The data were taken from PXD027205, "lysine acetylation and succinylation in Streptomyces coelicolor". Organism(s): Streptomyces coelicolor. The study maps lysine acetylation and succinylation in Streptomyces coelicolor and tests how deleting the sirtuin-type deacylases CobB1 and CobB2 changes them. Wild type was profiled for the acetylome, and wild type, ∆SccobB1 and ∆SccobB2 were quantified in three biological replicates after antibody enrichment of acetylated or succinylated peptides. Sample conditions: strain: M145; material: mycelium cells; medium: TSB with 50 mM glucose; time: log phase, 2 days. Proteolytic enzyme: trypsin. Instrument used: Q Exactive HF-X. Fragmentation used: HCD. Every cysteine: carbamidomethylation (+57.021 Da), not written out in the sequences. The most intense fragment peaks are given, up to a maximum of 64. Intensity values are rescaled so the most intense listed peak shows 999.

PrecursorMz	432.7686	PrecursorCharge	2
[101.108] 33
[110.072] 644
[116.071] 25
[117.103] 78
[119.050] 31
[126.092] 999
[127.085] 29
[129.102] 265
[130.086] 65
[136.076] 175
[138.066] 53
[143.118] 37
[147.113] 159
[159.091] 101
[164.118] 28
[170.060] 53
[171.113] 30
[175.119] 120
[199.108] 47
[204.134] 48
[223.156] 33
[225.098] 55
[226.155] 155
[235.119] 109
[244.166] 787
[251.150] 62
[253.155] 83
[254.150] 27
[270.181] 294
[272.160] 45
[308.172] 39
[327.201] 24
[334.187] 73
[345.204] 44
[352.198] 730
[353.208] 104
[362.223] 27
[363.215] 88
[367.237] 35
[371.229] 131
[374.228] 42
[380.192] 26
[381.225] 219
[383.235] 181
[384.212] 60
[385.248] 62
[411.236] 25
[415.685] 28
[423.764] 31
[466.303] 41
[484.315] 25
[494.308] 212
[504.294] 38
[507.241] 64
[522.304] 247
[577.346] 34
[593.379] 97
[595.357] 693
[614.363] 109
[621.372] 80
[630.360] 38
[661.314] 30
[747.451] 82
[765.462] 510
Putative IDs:
#1 VK[Acetyl]TLHPK, probability 99%
Theoretical neutral mass: 863.5229 Da; Precursor mass error: -0.3 ppm; Intensity explained: 83%; Backbone bonds with an ion: 6 of 6; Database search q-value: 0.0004; Taxon: Streptomyces coelicolor; Precursor neutral mass: 863.523 Da; Stretches of unproven order: none
Assigned peaks:
147.113: y1
244.166: y2
381.225: y3
494.308: y4
595.357: y5
765.462: y6
383.235: y6²⁺
270.181: b2
371.229: b3
484.315: b4
621.372: b5
129.102: y1-H2O
130.086: y1-NH3
226.155: y2-H2O
363.215: y3-H2O
577.346: y5-H2O
747.451: y6-H2O
374.228: y6-H2O²⁺
253.155: b2-NH3
466.303: b4-H2O
593.379: a5
423.764: prec-H2O²⁺
223.156: internal-LH-CO
235.119: internal-HP
251.150: internal-LH
254.150: internal-K[Acetyl]T-H2O
272.160: internal-K[Acetyl]T
334.187: internal-TLH-H2O
352.198: internal-TLH
367.237: internal-K[Acetyl]TL-H2O
385.248: internal-K[Acetyl]TL
522.304: internal-K[Acetyl]TLH
101.108: K immonium
110.072: H immonium
126.092: K(ac)-NH3 immonium
143.118: K(ac) immonium